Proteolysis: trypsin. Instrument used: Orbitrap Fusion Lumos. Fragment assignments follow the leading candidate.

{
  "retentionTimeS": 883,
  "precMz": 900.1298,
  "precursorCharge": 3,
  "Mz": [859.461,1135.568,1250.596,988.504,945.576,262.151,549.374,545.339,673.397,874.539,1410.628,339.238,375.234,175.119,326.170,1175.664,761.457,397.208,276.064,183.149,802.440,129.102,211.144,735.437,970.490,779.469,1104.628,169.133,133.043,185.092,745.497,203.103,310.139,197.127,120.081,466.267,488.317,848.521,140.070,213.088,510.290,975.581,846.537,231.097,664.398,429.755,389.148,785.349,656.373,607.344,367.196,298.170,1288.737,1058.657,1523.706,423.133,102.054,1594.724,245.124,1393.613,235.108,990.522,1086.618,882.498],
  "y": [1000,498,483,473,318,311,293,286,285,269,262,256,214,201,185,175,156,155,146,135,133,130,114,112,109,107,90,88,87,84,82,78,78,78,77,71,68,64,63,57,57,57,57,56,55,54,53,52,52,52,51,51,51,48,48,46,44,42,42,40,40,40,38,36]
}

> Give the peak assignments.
[(175.119, "y1 +R"), (262.151, "y2 +S"), (375.234, "y3 +I"), (488.317, "y4 +L"), (545.339, "y5 +G"), (673.397, "y6 +Q"), (802.440, "y7 +E"), (859.461, "y8 +G"), (988.504, "y9 +E"), (1135.568, "y10 +F"), (1250.596, "y11 +D"), (1410.628, "y12 +C[+57.0215]"), (1523.706, "y13 +L"), (231.097, "b2 +ET"), (779.469, "b7"), (975.581, "b9 +PV"), (1104.628, "b10 +E"), (1175.664, "b11 +A"), (1288.737, "b12 +L"), (245.124, "y2-NH3"), (656.373, "y6-NH3"), (970.490, "y9-H2O"), (1393.613, "y12-NH3"), (213.088, "b2-H2O"), (310.139, "b3-H2O"), (761.457, "b7-H2O"), (429.755, "b8-H2O^2"), (1086.618, "b10-H2O"), (102.054, "a1"), (203.103, "a2"), (169.133, "internal PV-CO"), (183.149, "internal PL-CO"), (197.127, "internal PV"), (211.144, "internal PL"), (276.064, "internal C[+57.0215]D"), (326.170, "internal PVE"), (339.238, "internal PLK"), (389.148, "internal LC[+57.0215]D"), (397.208, "internal PVEA"), (423.133, "internal C[+57.0215]DF"), (510.290, "internal PVEAL"), (549.374, "internal PLKPI"), (607.344, "internal PIPVEA"), (120.081, "imm. F"), (133.043, "imm. C(cam)")]

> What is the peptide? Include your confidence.
ETPLKPIPVEALC[+57.0215]DFEGEQGLISR
Confidence: 99%
Alternative assignments: none

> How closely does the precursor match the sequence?
Referenced to the computed m/z of 900.1301, the error is -0.3 ppm.

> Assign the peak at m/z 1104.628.
m/z 1104.628 is b10: the first 10 residues (ETPLKPIPVE), charge 1+.

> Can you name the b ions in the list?
b2, b7, b9, b10, b11 and b12.